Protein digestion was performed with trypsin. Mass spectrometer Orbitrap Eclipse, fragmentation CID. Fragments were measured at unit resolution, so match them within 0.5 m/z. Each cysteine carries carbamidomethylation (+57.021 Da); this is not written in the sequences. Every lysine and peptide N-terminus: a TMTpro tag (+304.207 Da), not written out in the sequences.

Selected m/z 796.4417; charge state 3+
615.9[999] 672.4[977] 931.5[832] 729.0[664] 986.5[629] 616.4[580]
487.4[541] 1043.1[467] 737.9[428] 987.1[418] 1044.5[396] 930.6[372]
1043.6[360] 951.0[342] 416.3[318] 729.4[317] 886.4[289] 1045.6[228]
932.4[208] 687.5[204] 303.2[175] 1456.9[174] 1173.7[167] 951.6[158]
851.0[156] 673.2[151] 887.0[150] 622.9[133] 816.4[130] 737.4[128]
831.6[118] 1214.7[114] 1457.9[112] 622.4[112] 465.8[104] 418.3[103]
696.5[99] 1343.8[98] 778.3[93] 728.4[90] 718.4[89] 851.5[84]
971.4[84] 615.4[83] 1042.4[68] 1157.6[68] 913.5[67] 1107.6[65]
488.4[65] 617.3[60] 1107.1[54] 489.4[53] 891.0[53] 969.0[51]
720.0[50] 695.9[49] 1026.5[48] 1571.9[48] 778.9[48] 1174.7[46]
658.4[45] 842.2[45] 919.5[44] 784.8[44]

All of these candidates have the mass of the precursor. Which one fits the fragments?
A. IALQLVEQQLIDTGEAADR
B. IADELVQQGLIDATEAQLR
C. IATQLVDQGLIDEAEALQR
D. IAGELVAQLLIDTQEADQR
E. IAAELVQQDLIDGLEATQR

Select C (IATQLVDQGLIDEAEALQR). Matched b and y fragment ions: 3 for A, 5 for B, 22 for C, 3 for D and 5 for E.

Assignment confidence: confident
Annotation:
mz,ion
303.2,y2
416.3,y3
418.3,b1
465.8,b6 2+
487.4,y4
488.4,y4 isotope
615.9,b9 2+
616.4,y5
617.3,y5 isotope
687.5,y6
718.4,b4
720.0,b11-H2O 2+
729.0,b11 2+
729.4,y13 2+
778.9,y14 2+
816.4,y7
831.6,b5
851.0,b13 2+
886.4,b14 2+
913.5,y8-H2O
930.6,b6
931.5,y8
932.4,y8 isotope
951.0,b15 2+
986.5,b16 2+
1026.5,y9-H2O
1043.1,b17 2+
1044.5,y9
1107.1,b18 2+
1157.6,y10
1173.7,b8
1174.7,b8 isotope
1214.7,y11
1343.8,b10
1456.9,b11
1457.9,b11 isotope
1571.9,b12